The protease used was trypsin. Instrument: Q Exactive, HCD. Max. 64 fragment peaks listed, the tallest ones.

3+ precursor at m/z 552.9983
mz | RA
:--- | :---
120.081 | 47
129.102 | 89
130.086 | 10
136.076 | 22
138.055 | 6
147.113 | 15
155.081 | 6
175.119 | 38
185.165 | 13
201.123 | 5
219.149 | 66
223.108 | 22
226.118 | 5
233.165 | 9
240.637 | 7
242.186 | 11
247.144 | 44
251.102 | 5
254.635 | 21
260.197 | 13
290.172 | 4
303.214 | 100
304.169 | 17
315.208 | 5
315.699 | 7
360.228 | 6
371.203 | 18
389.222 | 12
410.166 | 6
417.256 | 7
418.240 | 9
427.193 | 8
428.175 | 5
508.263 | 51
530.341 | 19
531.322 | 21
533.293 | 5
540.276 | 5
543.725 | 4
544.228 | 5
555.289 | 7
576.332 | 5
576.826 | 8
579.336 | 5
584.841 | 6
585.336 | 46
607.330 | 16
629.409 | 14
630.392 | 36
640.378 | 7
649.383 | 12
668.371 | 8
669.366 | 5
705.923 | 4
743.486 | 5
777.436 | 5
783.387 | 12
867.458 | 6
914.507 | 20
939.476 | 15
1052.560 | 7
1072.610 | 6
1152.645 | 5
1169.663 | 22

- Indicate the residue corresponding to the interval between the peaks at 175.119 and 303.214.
  Delta = 128.095; match: lysine (K) (residue mass 128.095).

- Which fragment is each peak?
  303.214 is y2, 219.149 is a2, 120.081 is imm(F), 585.336 is y11^2+, 247.144 is b2, 175.119 is y1, 630.392 is y5, 1169.663 is y11, 531.322 is y4, 914.507 is b9, 649.383 is y12^2+, 242.186 is IK internal, 418.240 is y3, 427.193 is PGTGN internal, 576.826 is y11-NH3^2+, 640.378 is y12-H2O^2+, 315.699 is y5^2+, 1072.610 is y10, 155.081 is PG internal, 360.228 is b3, 540.276 is PGTGNI internal, 576.332 is y11-H2O^2+, 1152.645 is y11-NH3, 705.923 is y13^2+

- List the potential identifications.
  VFIKPGTGNIVIN[+0.9840]KR
Conf.: confident, 98%

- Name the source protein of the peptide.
  Small ribosomal subunit protein uS9 (rpsI, B6ELJ4), residues 19 to 33.

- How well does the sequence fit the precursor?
  Against the calculated m/z of 552.9980, the error is +0.5 ppm.